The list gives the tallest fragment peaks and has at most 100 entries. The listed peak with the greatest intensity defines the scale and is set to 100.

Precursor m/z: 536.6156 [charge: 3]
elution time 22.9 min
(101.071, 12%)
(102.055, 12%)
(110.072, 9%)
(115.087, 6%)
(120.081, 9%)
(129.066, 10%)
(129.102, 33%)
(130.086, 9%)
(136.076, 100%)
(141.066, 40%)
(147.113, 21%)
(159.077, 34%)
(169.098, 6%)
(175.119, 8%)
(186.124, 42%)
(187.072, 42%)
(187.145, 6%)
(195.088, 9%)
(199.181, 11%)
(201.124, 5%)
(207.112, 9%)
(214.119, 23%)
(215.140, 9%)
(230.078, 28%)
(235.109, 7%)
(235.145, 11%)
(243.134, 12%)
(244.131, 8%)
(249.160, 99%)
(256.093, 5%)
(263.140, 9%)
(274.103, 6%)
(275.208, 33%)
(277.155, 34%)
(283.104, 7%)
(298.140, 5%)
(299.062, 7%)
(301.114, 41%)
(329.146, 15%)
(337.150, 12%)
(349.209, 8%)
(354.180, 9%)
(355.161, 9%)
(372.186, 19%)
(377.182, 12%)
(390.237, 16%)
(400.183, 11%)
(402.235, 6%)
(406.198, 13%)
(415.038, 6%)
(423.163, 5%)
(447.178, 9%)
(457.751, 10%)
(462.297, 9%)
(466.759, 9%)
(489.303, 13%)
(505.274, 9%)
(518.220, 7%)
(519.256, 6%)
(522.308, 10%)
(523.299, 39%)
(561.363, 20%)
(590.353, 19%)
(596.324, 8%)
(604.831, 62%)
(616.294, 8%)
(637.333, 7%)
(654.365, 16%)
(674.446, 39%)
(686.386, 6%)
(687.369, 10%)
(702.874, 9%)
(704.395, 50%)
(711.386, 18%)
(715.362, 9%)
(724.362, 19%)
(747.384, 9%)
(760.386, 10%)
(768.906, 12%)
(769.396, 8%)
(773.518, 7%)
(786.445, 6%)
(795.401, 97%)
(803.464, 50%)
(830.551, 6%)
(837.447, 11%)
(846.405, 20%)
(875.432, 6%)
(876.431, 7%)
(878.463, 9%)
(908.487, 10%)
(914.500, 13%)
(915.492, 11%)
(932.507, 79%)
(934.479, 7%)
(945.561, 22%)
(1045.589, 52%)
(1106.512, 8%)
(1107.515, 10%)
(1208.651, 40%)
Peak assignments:
E immonium 102.06
y1-H2O 129.10
y1-NH3 130.09
Y immonium 136.08
y1 147.11
a2 159.08
int. NV-CO 186.12
b2 187.07
int. TV 201.12
int. NV 214.12
int. LE-CO 215.14
int. DN 230.08
int. VY-CO 235.15
int. LE 243.13
int. DK 244.13
int. YL-CO 249.16
int. VY 263.14
y2 275.21
int. YL 277.16
b3-H2O 283.10
b3 301.11
int. DNV 329.15
a4 372.19
int. NVY 377.18
y3 390.24
b4 400.18
y7++ 402.24
int. YLE 406.20
y8-H2O++ 457.75
y8++ 466.76
y4 489.30
y9++ 523.30
y5 590.35
y10++ 604.83
y11++ 654.37
y6-H2O 686.39
y6-NH3 687.37
y12-NH3++ 702.87
y6 704.40
y12++ 711.39
y13-NH3++ 760.39
y13++ 768.91
y7 803.46
y8-H2O 914.50
y8 932.51
y9 1045.59
y10 1208.65
Best candidate: ADNVYLEVNTVDKK - secure, 99%
PTMs: none
Calculated mass: 1606.8203 Da
Precursor mass error: +2.9 ppm
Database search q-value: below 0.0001
Neutral mass: 1606.825 Da

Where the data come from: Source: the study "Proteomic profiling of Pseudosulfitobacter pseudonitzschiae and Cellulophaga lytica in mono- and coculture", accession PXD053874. Organisms in this study: Cellulophaga lytica and Pseudosulfitobacter pseudonitzschiae. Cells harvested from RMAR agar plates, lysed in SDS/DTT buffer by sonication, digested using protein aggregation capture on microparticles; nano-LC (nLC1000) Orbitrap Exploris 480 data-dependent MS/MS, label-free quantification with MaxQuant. The sample: material: cells from agar colonies; medium: RMAR agar (1.2% agar). Protein cleavage by trypsin. The instrument was Orbitrap Exploris 480, and the fragmentation method was HCD.